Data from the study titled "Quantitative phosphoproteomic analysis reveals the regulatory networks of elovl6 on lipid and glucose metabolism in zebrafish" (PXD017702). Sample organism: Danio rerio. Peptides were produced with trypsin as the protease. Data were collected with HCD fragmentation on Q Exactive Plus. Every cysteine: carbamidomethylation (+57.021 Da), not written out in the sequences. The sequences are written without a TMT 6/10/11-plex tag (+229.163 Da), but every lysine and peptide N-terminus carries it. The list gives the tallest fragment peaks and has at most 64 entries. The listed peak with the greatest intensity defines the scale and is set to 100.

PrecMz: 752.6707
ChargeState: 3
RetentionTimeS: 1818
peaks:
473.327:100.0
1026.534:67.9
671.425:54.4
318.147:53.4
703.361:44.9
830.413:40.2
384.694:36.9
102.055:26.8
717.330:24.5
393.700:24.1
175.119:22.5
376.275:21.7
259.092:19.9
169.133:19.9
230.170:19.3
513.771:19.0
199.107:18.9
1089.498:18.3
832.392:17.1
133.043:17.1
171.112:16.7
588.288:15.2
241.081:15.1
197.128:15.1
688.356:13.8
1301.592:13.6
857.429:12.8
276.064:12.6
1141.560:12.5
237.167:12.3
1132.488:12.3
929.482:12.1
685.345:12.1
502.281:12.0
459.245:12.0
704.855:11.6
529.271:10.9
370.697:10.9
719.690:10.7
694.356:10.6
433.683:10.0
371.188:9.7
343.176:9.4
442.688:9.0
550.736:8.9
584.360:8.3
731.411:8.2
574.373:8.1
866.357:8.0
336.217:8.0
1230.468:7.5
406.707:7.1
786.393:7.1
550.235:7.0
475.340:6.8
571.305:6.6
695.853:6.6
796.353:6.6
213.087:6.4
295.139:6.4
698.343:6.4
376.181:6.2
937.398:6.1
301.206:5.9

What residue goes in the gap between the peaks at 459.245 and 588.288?
Here the gap is 129.043, a match for glutamate (E) with its residue mass of 129.043.

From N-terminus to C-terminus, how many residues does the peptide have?
It has 17 residues.

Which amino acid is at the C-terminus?
Arginine, symbol R.

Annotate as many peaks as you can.
y1 175.119
y3 459.245
y4 588.288
y5 717.330
y6 830.413
y7 929.482
y8 1026.534
y8++ 513.771
y9 1141.560
y10 1301.592
b1 301.206
b3 502.281
b9 1230.468
y6-H2O++ 406.707
b4-H3PO4 571.305
b5-H3PO4 685.345
b6-H3PO4 786.393
b6-H2O 866.357
b7-H3PO4 857.429
b7-H2O 937.398
b9-H3PO4 1132.488
immonium E 102.055
immonium C(cam) 133.043
intact tag 230.170

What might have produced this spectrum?
ASNS[Phospho]NTACDPVIEEHFR, high